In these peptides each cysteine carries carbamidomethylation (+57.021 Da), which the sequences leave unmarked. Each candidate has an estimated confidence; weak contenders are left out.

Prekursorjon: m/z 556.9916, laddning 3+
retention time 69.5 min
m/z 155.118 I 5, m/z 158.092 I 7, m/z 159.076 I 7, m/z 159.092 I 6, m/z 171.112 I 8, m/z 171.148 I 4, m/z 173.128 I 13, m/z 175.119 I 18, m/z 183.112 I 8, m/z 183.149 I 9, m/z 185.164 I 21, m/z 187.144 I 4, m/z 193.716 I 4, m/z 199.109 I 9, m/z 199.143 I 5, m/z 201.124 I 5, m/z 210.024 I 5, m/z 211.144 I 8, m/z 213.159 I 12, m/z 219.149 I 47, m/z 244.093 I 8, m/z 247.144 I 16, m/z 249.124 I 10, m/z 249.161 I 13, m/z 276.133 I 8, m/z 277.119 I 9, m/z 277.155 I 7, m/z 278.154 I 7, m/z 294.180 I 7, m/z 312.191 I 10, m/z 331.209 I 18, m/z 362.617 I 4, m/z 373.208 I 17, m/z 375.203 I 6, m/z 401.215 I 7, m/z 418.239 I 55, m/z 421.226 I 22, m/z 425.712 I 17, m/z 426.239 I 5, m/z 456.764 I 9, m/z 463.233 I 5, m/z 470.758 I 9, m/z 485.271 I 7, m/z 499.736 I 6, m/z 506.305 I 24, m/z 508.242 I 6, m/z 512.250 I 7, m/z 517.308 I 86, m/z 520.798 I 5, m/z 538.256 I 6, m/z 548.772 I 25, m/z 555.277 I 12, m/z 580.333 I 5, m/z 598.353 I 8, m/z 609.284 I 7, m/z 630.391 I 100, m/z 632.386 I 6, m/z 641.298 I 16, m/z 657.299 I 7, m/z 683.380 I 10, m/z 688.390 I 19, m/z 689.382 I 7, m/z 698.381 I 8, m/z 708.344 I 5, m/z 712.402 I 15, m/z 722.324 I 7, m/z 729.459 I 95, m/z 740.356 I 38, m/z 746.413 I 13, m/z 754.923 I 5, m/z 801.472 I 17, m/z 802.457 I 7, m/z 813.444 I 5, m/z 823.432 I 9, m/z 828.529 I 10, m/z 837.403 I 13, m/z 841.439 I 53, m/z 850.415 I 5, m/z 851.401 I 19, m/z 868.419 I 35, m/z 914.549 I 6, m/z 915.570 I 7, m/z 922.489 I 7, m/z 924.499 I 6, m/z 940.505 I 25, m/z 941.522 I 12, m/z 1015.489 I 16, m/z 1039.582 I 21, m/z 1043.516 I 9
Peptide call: ASKPTLNEVVIVSGVR
Confidence in the match: near certain, 99%
Mods: none
Formula: C73H129N21O23
Monoisotopic mass: 1667.9570 Da
Share of listed intensity explained: 52%
Bond coverage: 11 of 15
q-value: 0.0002
Observed mass: 1667.953 Da
Ion assignments: 175.12 -> y1, 331.21 -> y3, 418.24 -> y4, 517.31 -> y5, 630.39 -> y6, 729.46 -> y7, 828.53 -> y8, 159.08 -> b2, 485.27 -> b5, 598.35 -> b6, 712.40 -> b7, 841.44 -> b8, 421.23 -> b8^2, 940.51 -> b9, 470.76 -> b9^2, 1039.58 -> b10, 158.09 -> y1-NH3, 401.22 -> y4-NH3, 823.43 -> b8-H2O, 922.49 -> b9-H2O, 689.38 -> b14-H2O^2, 813.44 -> a8, 171.11 -> PT-CO internal, 171.15 -> VV-CO internal, 185.16 -> VI-CO internal, 199.11 -> PT internal, 199.14 -> VV internal, 213.16 -> VI internal, 244.09 -> NE internal, 294.18 -> PTL-H2O internal, 312.19 -> PTL internal, 555.28 -> PTLNE internal

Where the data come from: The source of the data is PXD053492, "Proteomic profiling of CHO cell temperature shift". The sample analysed here came from Cricetulus griseus. Recorded for this sample: strain: CHO-K1 (monoclonal antibody producing); material: cells; medium: SFM-II; treatment: 37 °C (no shift). Digestion: trypsin. Note that the data were acquired on Orbitrap Eclipse with HCD fragmentation.